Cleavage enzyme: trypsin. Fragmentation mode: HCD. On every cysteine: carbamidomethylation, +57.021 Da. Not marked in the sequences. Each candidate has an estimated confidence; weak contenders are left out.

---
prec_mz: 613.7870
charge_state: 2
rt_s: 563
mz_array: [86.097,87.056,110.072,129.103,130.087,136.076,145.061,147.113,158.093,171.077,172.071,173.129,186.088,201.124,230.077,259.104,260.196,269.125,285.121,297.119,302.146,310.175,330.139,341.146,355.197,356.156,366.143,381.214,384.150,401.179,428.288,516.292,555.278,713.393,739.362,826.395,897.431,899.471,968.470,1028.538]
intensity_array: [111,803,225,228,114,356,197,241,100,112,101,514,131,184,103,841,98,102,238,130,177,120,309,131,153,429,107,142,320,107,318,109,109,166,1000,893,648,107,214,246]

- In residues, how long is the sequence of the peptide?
  13 amino acid residues.

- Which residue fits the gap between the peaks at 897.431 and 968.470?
  A difference of 71.039 is observed; it matches alanine (A), residue mass 71.037.

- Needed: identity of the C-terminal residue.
  K (lysine).

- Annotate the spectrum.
  147.113 y1 +K, 310.175 y2 +Y, 381.214 y3 +A, 555.278 y5 +SS, 739.362 y7 +PS, 826.395 y8 +S, 897.431 y9 +A, 968.470 y10 +A, 145.061 b2 +SG, 259.104 b3 +N, 330.139 b4 +A, 401.179 b5 +A, 129.103 y1-H2O, 130.087 y1-NH3, 384.150 b5-NH3, 302.146 a4, 158.093 internal-NA-CO, 172.071 internal-GN, 186.088 internal-NA, 87.056 N immonium, 136.076 Y immonium

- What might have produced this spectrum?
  {"SGNAASPSSSAYK": 0.99}

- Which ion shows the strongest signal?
  The peak at m/z 739.362 is assigned to y7, which represents the last 7 residues (PSSSAYK), charge 1+.

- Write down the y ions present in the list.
  y1, y2, y3, y5, y7, y8, y9 and y10.

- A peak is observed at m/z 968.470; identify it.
  The peak at m/z 968.470 is assigned to y10, which represents the last 10 residues (AASPSSSAYK), charge 1+.

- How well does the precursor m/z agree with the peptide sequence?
  With a calculated m/z of 613.7860, the error comes to +1.6 ppm.